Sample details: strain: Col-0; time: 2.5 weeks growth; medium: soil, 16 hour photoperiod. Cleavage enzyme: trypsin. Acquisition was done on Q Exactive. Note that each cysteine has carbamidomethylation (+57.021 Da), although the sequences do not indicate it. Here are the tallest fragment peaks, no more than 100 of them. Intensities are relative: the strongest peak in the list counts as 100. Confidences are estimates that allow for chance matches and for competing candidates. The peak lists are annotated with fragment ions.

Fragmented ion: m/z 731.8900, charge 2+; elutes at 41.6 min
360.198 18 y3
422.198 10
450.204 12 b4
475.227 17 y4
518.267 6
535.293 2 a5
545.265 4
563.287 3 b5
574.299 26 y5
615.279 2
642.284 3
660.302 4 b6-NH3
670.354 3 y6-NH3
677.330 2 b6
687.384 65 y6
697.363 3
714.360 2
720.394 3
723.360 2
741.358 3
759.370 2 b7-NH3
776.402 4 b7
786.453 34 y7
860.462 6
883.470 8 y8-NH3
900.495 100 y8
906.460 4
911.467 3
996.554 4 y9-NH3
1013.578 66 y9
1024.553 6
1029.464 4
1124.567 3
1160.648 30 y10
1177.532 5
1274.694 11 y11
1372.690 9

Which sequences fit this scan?
TSNFLNVLVDANR
Confidence: near certain, 99%
Close rivals: none found